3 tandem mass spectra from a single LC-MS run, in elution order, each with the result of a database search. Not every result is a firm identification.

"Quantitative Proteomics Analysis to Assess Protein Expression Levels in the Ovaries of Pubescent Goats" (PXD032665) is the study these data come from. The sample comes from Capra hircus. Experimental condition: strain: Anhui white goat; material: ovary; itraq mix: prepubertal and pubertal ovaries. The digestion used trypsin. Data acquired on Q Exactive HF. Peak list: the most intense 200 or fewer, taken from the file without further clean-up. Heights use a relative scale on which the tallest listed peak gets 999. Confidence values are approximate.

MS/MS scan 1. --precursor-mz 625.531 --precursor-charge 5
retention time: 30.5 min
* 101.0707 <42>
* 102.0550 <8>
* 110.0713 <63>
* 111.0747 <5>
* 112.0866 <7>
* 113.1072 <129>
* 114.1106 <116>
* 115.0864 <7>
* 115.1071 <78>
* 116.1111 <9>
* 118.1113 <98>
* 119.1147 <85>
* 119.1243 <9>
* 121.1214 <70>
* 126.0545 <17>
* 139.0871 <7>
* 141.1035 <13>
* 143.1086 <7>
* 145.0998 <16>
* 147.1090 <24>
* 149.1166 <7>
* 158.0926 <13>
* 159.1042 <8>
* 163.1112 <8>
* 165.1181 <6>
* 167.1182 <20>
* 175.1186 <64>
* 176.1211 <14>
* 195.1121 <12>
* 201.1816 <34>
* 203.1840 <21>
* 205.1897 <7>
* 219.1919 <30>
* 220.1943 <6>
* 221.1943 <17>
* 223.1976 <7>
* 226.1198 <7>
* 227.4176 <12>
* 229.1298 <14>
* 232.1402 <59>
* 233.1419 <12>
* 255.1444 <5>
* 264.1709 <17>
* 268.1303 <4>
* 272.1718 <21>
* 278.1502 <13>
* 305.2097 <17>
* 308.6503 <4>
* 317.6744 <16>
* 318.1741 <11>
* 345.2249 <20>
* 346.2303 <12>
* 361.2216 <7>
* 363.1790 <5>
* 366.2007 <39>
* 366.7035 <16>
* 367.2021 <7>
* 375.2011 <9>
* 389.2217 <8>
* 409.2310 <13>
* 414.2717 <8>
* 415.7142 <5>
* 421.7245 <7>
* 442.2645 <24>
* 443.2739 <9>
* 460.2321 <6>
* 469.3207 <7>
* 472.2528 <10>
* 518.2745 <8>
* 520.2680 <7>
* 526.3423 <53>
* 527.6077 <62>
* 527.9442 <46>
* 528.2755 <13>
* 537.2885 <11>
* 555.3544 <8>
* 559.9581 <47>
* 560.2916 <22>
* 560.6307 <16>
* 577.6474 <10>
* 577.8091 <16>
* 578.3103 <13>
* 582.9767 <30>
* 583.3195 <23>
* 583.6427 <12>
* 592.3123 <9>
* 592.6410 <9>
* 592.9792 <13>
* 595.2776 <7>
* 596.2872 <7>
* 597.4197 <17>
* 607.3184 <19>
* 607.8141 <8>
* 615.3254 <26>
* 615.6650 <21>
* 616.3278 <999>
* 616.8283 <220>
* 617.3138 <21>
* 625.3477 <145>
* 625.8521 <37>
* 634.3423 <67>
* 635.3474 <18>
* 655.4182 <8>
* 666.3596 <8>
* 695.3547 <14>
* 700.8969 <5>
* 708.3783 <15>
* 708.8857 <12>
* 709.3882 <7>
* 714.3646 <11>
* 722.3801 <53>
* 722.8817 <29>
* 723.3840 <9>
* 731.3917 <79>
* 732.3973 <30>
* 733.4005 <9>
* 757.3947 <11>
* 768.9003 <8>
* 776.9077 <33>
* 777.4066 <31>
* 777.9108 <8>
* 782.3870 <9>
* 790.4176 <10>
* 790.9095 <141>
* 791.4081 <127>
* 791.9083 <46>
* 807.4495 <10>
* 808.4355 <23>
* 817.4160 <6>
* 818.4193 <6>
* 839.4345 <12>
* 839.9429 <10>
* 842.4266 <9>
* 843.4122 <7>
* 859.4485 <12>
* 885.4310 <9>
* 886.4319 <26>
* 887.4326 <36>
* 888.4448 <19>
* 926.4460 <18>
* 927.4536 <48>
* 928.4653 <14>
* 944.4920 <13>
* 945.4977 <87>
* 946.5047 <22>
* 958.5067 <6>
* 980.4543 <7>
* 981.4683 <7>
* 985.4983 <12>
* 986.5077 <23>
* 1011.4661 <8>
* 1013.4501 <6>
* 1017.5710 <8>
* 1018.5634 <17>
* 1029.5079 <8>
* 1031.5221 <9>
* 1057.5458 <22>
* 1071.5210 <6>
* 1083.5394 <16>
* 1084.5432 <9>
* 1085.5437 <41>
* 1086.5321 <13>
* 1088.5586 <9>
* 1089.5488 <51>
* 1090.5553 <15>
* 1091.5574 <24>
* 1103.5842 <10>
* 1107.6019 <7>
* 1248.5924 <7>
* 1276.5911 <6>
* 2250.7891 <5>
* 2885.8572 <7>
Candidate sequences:
* [iTRAQ8plex]-TEEQGMPRPLHPPPPPPTQPPQHPR selected as M+1, 99%
Interpreted peaks: 101.0707 [imm. Q]; 102.0550 [imm. E]; 110.0713 [imm. H]; 111.0747 [imm. H iso1]; 112.0866 [imm. R-NH3]; 113.1072 [reporter ion]; 114.1106 [reporter ion]; 115.1071 [reporter ion]; 116.1111 [reporter ion]; 118.1113 [reporter ion]; 119.1147 [reporter ion]; 121.1214 [reporter ion]; 158.0926 [y1-NH3+]; 175.1186 [y1+]; 176.1211 [y1+ iso1]; 255.1444 [y2-NH3+]; 272.1718 [y2+]; 305.2097 [whole tag]; 317.6744 [y5++]; 318.1741 [y5++ iso1]; 363.1790 [int. PQH]; 366.2007 [y6++]; 366.7035 [y6++ iso1]; 367.2021 [y6++ iso2]; 409.2310 [y3+]; 460.2321 [int. PPQH]; 520.2680 [y4-NH3+]; 527.6077 [b11+++]; 527.9442 [b11+++ iso1]; 528.2755 [b11+++ iso2]; 537.2885 [y4+]; 559.9581 [b12+++]; 560.2916 [b12+++ iso1]; 560.6307 [b12+++ iso2]; 577.8091 [y10++]; 578.3103 [y10++ iso1]; 583.3195 [int. PPPPPP]; 592.3123 [b13+++]; 617.3138 [b8++]; 634.3423 [y5+]; 635.3474 [y5+ iso1]; 714.3646 [y6-NH3+]; 722.3801 [b10++]; 722.8817 [b10++ iso1]; 723.3840 [b10++ iso2]; 731.3917 [y6+]; 732.3973 [y6+ iso1]; 733.4005 [y6+ iso2]; 782.3870 [b11-NH3++]; 790.9095 [b11++]; 791.4081 [b11++ iso1]; 791.9083 [b11++ iso2]; 839.4345 [b12++]; 839.9429 [b12++ iso1]; 842.4266 [y7-NH3+]; 859.4485 [y7+]; 945.4977 [y17++]; 980.4543 [b6+]; 1057.5458 [y9+]

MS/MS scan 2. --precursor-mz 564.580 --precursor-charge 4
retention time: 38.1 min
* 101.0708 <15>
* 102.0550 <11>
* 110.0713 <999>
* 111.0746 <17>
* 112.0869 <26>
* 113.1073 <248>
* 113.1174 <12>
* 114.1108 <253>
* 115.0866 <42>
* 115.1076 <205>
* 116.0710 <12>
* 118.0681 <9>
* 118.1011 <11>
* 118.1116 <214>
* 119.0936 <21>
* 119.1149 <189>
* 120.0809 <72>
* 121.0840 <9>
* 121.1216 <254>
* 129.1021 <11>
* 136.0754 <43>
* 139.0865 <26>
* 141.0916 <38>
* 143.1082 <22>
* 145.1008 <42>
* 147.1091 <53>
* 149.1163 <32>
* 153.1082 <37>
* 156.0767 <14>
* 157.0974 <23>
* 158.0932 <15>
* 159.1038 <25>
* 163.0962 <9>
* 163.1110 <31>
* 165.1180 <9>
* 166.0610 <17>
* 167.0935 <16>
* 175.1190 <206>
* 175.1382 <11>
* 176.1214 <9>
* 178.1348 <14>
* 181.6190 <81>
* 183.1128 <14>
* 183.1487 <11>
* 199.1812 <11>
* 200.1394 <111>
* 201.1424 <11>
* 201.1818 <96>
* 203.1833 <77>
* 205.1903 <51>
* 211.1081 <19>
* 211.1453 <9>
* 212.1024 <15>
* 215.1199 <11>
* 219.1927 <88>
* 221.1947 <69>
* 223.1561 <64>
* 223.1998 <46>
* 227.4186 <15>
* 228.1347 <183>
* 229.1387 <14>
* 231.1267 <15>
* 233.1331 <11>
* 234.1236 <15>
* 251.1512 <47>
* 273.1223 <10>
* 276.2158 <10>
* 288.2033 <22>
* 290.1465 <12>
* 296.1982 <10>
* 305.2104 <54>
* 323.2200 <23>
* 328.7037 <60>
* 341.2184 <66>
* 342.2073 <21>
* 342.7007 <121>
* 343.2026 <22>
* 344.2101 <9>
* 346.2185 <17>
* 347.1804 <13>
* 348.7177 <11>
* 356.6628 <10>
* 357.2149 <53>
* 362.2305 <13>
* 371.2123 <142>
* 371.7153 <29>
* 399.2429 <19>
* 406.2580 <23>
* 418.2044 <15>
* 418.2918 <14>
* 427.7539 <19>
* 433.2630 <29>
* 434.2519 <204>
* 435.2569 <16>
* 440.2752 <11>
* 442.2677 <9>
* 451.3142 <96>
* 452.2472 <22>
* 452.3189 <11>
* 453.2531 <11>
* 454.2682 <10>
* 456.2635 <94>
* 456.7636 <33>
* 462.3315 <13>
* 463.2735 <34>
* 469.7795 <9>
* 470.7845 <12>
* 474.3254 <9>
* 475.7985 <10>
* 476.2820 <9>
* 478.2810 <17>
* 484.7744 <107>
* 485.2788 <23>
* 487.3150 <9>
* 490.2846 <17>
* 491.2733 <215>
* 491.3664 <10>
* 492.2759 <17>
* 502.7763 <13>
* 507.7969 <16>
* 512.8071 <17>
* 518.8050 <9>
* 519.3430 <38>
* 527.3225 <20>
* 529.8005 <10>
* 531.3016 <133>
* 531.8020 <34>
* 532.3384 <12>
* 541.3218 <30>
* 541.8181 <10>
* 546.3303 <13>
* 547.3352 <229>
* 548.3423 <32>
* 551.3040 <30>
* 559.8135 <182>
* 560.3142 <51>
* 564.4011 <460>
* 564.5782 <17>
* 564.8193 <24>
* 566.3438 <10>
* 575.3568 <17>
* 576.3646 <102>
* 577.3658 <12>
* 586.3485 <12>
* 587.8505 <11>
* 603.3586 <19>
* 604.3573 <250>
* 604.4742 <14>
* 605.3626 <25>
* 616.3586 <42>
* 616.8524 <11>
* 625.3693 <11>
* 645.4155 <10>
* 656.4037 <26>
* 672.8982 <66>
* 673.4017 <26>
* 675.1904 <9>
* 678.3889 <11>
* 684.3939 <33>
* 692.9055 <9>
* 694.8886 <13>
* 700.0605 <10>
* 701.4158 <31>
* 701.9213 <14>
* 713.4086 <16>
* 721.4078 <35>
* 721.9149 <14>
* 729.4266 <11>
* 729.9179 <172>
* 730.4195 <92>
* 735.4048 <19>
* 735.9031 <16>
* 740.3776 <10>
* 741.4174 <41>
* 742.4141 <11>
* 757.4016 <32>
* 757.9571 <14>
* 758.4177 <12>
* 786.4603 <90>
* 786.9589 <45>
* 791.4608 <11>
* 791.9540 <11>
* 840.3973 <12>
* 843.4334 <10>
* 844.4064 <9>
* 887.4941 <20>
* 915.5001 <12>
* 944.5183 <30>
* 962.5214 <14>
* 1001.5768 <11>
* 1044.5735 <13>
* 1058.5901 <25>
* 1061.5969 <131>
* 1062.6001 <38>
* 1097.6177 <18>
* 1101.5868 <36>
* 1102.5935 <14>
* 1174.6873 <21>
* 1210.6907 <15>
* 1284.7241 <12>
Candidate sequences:
* [iTRAQ8plex]-E[Carbamidomethyl]LHINLIPNK[iTRAQ8plex]QDR, 20%
* [iTRAQ8plex]-ELH[Carbamidomethyl]INLIPNK[iTRAQ8plex]QDR, 15%
* something unlisted, 65%
The fragments leave the site open.
Interpreted peaks, assuming the first: 101.0708 [imm. Q]; 110.0713 [imm. H]; 111.0746 [imm. H iso1]; 112.0869 [imm. R-NH3]; 113.1073 [reporter ion]; 113.1174 [reporter ion]; 114.1108 [reporter ion]; 115.1076 [reporter ion]; 118.1011 [reporter ion]; 118.1116 [reporter ion]; 119.1149 [reporter ion]; 121.1216 [reporter ion]; 158.0932 [y1-NH3+]; 175.1190 [y1+]; 176.1214 [y1+ iso1]; 183.1487 [int. IP-CO]; 200.1394 [int. IN-CO]; 201.1424 [int. IN-CO iso1]; 211.1453 [int. IP]; 212.1024 [int. PN]; 223.1561 [int. LH-CO]; 228.1347 [int. IN]; 229.1387 [int. IN iso1]; 251.1512 [int. LH]; 273.1223 [y2-NH3+]; 290.1465 [y2+]; 305.2104 [whole tag]; 341.2184 [int. INL]; 371.2123 [b3++]; 371.7153 [b3++ iso1]; 418.2044 [y3+]; 427.7539 [b4++]; 463.2735 [a1+]; 484.7744 [b5++]; 485.2788 [b5++ iso1]; 491.2733 [b1+]; 492.2759 [b1+ iso1]; 531.3016 [y6++]; 531.8020 [y6++ iso1]; 541.3218 [b6++]; 564.5782 [p++++]; 576.3646 [a2+]; 577.3658 [a2+ iso1]; 586.3485 [b2-H2O+]; 587.8505 [y7++]; 604.3573 [b2+]; 605.3626 [b2+ iso1]; 692.9055 [y9-NH3++]; 694.8886 [b9-NH3++]; 701.4158 [y9++]; 701.9213 [y9++ iso1]; 741.4174 [b3+]; 742.4141 [b3+ iso1]; 757.9571 [y10++]; 1044.5735 [y6-NH3+]; 1061.5969 [y6+]; 1062.6001 [y6+ iso1]; 1174.6873 [y7+]

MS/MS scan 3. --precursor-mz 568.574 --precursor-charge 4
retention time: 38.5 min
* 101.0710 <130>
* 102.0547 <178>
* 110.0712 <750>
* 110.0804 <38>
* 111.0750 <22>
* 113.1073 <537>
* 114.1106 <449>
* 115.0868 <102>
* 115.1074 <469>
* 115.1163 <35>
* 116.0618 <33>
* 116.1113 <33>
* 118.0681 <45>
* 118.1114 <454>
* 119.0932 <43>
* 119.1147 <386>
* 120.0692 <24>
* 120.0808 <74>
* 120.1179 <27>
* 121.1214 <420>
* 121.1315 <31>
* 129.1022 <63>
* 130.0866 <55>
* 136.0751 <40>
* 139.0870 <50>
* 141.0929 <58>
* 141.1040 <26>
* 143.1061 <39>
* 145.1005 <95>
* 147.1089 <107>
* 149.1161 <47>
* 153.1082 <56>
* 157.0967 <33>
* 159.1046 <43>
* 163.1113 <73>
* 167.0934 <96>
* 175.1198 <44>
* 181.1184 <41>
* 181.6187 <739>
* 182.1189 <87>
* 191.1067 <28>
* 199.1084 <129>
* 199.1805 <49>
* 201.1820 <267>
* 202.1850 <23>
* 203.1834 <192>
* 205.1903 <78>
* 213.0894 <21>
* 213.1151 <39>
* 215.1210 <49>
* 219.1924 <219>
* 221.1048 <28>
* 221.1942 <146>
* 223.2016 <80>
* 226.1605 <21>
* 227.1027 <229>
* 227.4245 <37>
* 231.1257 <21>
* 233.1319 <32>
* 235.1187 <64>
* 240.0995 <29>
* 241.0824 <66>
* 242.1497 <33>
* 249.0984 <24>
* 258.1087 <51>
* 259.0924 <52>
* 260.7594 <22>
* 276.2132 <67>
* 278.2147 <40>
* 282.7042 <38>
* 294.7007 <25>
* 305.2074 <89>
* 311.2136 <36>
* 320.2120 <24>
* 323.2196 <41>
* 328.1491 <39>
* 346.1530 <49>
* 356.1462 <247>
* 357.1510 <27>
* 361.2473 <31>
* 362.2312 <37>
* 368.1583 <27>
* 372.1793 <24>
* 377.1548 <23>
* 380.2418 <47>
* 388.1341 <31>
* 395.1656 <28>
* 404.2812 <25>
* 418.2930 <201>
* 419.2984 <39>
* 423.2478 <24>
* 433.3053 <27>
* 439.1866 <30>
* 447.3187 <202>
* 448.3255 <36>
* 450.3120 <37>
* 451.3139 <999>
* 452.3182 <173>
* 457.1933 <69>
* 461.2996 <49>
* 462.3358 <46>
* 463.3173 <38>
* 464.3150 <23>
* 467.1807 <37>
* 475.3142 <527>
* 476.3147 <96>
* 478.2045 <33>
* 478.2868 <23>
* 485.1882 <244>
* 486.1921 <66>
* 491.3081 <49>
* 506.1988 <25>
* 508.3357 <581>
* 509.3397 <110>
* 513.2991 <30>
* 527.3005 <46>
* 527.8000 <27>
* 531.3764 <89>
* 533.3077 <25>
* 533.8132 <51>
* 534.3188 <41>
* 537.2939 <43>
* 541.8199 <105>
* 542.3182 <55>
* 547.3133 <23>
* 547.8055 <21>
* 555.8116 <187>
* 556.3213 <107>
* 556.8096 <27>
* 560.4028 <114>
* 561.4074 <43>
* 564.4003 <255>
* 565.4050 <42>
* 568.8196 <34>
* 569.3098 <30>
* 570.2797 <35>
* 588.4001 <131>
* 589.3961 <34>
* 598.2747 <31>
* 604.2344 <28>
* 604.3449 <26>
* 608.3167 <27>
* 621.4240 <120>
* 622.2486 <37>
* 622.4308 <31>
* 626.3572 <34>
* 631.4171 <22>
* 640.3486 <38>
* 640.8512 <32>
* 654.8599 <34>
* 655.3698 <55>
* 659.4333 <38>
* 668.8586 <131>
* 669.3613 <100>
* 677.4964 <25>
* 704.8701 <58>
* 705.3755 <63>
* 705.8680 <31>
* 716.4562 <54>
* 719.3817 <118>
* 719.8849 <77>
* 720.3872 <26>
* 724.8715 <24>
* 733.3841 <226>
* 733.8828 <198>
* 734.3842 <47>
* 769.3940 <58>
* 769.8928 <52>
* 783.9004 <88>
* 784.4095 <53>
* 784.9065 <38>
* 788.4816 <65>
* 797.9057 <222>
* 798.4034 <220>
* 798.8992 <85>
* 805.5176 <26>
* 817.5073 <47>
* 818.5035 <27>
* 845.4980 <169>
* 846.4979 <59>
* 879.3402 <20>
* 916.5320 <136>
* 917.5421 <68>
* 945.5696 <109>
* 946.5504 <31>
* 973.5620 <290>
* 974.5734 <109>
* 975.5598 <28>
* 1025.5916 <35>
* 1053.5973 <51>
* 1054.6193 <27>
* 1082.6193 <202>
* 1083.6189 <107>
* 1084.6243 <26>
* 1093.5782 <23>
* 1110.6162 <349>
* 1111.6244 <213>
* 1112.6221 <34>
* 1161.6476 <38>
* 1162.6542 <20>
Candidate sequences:
* [iTRAQ8plex]-LIQE[Carbamidomethyl]QHPEEELIK[iTRAQ8plex], 30%
* [iTRAQ8plex]-LIQEQH[Carbamidomethyl]PEEELIK[iTRAQ8plex], 10%
* something unlisted, 60%
The fragments leave the site open.
Interpreted peaks, assuming the first: 101.0710 [imm. Q]; 102.0547 [imm. E]; 110.0712 [imm. H]; 111.0750 [imm. H iso1]; 113.1073 [reporter ion]; 114.1106 [reporter ion]; 115.1074 [reporter ion]; 115.1163 [reporter ion]; 116.1113 [reporter ion]; 118.1114 [reporter ion]; 119.1147 [reporter ion]; 120.1179 [reporter ion]; 121.1214 [reporter ion]; 226.1605 [y1++]; 282.7042 [y2++]; 356.1462 [int. PEE]; 357.1510 [int. PEE iso1]; 388.1341 [int. EEE]; 418.2930 [b1+]; 419.2984 [b1+ iso1]; 433.3053 [y1-H2O+]; 451.3139 [y1+]; 452.3182 [y1+ iso1]; 485.1882 [int. PEEE]; 486.1921 [int. PEEE iso1]; 531.3764 [b2+]; 555.8116 [b6++]; 564.4003 [y2+]; 565.4050 [y2+ iso1]; 604.3449 [b7++]; 659.4333 [b3+]; 668.8586 [b8++]; 669.3613 [b8++ iso1]; 677.4964 [y3+]; 705.3755 [y9-NH3++]; 724.8715 [b9-NH3++]; 733.3841 [b9++]; 733.8828 [b9++ iso1]; 734.3842 [b9++ iso2]; 797.9057 [b10++]; 798.4034 [b10++ iso1]; 798.8992 [b10++ iso2]; 817.5073 [a4+]; 818.5035 [a4+ iso1]; 845.4980 [b4+]; 846.4979 [b4+ iso1]; 973.5620 [b5+]; 974.5734 [b5+ iso1]; 1082.6193 [a6+]; 1083.6189 [a6+ iso1]; 1084.6243 [a6+ iso2]; 1093.5782 [b6-NH3+]; 1110.6162 [b6+]; 1111.6244 [b6+ iso1]; 1112.6221 [b6+ iso2]; 1161.6476 [y7+]; 1162.6542 [y7+ iso1]